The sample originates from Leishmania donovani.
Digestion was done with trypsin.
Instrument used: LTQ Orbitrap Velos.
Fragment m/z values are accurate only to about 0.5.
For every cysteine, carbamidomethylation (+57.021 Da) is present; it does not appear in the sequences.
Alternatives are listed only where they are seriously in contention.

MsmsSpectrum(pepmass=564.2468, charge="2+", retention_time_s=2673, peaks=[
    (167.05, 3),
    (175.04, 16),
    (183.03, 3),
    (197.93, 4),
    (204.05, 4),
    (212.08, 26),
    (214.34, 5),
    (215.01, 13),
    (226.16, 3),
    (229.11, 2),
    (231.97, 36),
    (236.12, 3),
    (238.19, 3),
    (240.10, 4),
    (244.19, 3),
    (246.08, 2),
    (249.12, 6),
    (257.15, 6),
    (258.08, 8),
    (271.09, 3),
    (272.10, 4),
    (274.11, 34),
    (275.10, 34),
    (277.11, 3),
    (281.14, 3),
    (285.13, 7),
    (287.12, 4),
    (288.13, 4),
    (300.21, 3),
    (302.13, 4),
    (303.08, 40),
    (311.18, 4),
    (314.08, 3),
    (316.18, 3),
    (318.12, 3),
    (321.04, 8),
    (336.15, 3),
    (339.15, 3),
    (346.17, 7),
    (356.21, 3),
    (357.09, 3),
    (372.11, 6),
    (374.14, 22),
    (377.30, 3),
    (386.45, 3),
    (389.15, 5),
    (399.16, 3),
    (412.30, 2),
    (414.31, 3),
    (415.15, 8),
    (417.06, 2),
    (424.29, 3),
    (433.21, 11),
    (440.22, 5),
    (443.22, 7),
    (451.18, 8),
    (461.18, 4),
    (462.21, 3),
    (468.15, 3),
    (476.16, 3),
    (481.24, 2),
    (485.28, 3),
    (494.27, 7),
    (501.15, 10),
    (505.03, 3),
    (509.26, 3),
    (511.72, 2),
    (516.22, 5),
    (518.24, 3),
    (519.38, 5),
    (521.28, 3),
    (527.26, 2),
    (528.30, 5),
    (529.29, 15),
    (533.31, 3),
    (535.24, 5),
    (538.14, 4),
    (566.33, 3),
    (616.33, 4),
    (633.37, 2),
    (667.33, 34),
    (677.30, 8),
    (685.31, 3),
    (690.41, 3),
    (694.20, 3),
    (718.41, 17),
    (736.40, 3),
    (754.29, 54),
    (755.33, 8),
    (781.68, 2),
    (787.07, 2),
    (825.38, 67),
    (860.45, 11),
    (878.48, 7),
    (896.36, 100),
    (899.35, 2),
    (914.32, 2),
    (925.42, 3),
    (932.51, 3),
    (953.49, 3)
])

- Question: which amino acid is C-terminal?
  R (arginine).

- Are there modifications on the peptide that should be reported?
  No reportable modification.

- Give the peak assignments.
  175.04 -> y1 +R; 451.18 -> y3 +FE; 667.33 -> y5 +TD; 754.29 -> y6 +S; 825.38 -> y7 +A; 896.36 -> y8 +A; 231.97 -> b2 +AC; 303.08 -> b3 +A; 374.14 -> b4 +A; 461.18 -> b5 +S; 677.30 -> b7 +TD; 287.12 -> y2-NH3; 433.21 -> y3-H2O; 215.01 -> b2-NH3; 285.13 -> b3-H2O; 443.22 -> b5-H2O; 204.05 -> a2; 275.10 -> a3; 346.17 -> a4; 755.33 -> y6 iso1

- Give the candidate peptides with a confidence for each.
    ACAASTDFER | 99%

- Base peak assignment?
  m/z 896.36 is due to y8, that is, the last 8 residues (AASTDFER), charge 1+.